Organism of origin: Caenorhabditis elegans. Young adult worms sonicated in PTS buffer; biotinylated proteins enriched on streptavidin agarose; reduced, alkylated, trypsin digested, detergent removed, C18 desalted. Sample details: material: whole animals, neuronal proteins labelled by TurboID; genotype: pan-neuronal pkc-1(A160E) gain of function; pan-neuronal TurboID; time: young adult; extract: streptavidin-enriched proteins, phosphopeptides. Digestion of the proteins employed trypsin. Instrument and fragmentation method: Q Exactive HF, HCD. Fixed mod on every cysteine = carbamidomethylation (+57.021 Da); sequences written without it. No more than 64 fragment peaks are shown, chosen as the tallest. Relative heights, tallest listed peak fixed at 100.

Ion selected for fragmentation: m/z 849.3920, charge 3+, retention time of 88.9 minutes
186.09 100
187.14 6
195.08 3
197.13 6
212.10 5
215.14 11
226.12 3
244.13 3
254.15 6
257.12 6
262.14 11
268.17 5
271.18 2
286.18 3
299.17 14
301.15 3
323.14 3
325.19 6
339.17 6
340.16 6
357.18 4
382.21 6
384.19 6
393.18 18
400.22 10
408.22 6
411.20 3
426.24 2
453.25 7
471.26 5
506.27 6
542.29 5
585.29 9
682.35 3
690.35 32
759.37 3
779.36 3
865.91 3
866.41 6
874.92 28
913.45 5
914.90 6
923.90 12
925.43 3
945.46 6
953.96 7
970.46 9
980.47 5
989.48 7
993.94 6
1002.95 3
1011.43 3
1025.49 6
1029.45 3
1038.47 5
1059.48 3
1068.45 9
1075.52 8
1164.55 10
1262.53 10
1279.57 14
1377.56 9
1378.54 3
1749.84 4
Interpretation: GQITAAGTPTGTLN(deam)GHGPGS(ph)PSIMDK
Conf.: high
Next best: none close
Modifications: deamidation on N14 and phosphorylation on S20
Precursor mass error: +0.9 ppm
Intensity explained: 82%
Neutral mass: 2545.154 Da
Order not shown by the fragments: G1-Q2, G7-T8, P9-L13, G15-H16, P18-S20, P21-S22, D25-K26
Explained peaks: 186.09: b2 | 187.14: internal IT-CO | 197.13: internal IT-H2O | 212.10: internal GPG | 215.14: internal IT | 244.13: y2-H2O | 262.14: y2 | 268.17: internal ITA-H2O | 271.18: a3 | 286.18: internal ITA | 299.17: b3 | 301.15: internal TAAG | 357.18: internal GTPT | 382.21: b4-H2O | 393.18: y3 | 400.22: b4 | 453.25: b5-H2O | 471.26: b5 | 506.27: y4 | 542.29: b6 | 585.29: internal PTGTLN(deam) | 682.35: b8-H2O | 690.35: y6 | 759.37: y7-H3PO4 | 874.92: y18-H3PO4²⁺ | 913.45: y9-H3PO4 | 914.90: y18-H2O²⁺ | 923.90: y18²⁺ | 953.96: y20-H3PO4²⁺ | 970.46: y10-H3PO4 | 989.48: y21-H3PO4²⁺ | 993.94: y20-H2O²⁺ | 1002.95: y20²⁺ | 1011.43: y9 | 1029.45: y21-H2O²⁺ | 1038.47: y21²⁺ | 1068.45: y10 | 1075.52: y23-H3PO4²⁺ | 1164.55: y12-H3PO4 | 1262.53: y12 | 1279.57: y13-H3PO4 | 1377.56: y13